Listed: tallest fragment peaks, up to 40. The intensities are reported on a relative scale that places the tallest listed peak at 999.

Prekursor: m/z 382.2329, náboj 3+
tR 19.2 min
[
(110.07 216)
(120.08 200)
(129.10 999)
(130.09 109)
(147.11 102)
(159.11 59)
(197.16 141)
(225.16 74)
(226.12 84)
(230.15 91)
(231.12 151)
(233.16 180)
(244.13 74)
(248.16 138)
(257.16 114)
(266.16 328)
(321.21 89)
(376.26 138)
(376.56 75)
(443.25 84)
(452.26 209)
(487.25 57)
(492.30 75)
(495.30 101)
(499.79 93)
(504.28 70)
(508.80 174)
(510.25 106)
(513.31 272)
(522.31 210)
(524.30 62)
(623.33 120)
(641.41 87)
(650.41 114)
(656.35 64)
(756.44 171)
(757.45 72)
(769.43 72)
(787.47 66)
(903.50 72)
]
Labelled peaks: {"y1": 147.11, "y2": 248.16, "y3": 376.26, "y4": 513.31, "y4 2+": 257.16, "y5": 641.41, "y5 2+": 321.21, "y6": 756.44, "y7": 903.50, "y7 2+": 452.26, "y8 2+": 508.80, "b4": 504.28, "b6": 769.43, "b8 2+": 499.79, "y1-H2O": 129.10, "y1-NH3": 130.09, "y2-H2O": 230.15, "y4-H2O": 495.30, "y7-H2O 2+": 443.25, "b2-NH3": 225.16, "b4-NH3": 487.25, "b4-NH3 2+": 244.13, "p-NH3 3+": 376.56, "int KH": 266.16, "immonium H": 110.07, "immonium F": 120.08}
Leading candidate: KLFDKHKTK
Confidence: high, 99%
Monoisotopic mass: 1143.6764 Da; Mass error: +0.4 ppm; Bond coverage: 8 of 8; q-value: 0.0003; Organism: Homo sapiens; Observed mass: 1143.677 Da; Residues whose order the peaks leave open: none

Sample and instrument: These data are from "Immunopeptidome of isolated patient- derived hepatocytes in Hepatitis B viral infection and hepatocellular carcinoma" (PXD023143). The sample was sourced from Homo sapiens. Recorded for this sample: extract: HLA-I bound peptides (immunoprecipitation). The peptides went into the measurement without being digested by a protease. Note that the data were acquired on Orbitrap Fusion Lumos with HCD fragmentation.